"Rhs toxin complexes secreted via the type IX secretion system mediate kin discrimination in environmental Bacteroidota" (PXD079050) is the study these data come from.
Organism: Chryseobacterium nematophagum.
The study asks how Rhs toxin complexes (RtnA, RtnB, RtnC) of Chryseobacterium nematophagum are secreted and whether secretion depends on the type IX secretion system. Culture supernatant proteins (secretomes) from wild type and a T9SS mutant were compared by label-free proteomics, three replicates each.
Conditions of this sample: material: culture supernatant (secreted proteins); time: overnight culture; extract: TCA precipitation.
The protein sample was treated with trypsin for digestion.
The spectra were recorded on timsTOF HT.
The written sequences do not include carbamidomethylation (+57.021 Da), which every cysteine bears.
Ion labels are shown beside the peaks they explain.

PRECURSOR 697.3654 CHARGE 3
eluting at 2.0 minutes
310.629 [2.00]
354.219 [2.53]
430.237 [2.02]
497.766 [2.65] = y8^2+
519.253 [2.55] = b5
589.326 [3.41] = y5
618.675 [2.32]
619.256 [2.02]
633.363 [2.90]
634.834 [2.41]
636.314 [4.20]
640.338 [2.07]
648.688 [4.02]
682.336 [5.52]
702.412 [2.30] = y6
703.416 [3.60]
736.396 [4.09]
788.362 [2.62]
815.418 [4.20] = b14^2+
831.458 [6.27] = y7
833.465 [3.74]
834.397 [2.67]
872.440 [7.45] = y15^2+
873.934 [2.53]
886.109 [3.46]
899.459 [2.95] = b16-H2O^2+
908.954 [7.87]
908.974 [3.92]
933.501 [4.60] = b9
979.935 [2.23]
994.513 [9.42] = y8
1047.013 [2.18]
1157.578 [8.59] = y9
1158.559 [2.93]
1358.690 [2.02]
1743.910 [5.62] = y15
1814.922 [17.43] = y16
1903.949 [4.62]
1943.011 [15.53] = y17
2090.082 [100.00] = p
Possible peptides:
#1 FKAGDTITVYYEIKEGQK, 99%
Theoretical neutral mass: 2089.0732 Da
Precursor mass error: +0.6 ppm
Protein match: Large ribosomal subunit protein bL19 (rplS, A0A3M7L7K1)
Location: 20-37
Observed mass: 2089.074 Da